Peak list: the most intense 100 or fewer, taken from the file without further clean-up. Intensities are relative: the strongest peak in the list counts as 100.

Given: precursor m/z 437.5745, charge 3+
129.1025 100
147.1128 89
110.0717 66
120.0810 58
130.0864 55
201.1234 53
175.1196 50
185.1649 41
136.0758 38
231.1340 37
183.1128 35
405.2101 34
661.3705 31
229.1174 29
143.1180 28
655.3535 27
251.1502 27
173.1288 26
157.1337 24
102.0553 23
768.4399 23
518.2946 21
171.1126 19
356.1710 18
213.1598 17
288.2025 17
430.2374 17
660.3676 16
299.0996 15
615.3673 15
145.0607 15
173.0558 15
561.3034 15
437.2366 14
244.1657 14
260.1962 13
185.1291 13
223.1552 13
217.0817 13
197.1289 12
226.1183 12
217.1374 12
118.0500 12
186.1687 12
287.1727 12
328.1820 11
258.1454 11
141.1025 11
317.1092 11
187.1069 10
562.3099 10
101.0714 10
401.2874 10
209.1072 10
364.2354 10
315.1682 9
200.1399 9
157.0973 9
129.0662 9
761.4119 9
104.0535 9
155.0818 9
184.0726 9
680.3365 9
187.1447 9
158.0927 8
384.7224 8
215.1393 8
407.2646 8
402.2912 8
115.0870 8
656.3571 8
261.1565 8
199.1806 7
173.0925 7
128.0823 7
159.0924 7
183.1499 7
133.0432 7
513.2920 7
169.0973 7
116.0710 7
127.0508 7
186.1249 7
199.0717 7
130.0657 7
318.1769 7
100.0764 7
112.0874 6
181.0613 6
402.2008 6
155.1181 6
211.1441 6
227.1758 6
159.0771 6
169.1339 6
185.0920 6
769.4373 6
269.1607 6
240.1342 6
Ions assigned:
ion	m/z
y1	147.1128
y2	261.1565
y3	318.1769
y4	405.2101
y5	518.2946
y6	655.3535
y6^2+	328.1820
y7	768.4399
y7^2+	384.7224
y10^2+	513.2920
b2	229.1174
y1-18	129.1025
y1-17	130.0864
a2	201.1234
a3	258.1454
GSGI internal	315.1682
DGSG internal	317.1092
ILH internal	364.2354
Imm-H	110.0717
y6 isotope	656.3571
y7 isotope	769.4373
Peptide matches:
1. LDGSGILHISGNK | near certain, 99%
PTMs: none
Chemical formula: C56H95N17O19
Precursor mass error: +2.0 ppm
Share of listed intensity explained: 35%
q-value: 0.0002
Organism: Caenorhabditis elegans
Neutral mass: 1309.702 Da
Residues whose order the peaks leave open: L1-D2, S4-I6

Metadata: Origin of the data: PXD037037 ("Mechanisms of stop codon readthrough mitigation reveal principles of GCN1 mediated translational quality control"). Species in the dataset: Caenorhabditis elegans and Homo sapiens. Digest: trypsin. The peptide ions were fragmented by HCD; the mass spectrometer was Q Exactive HF.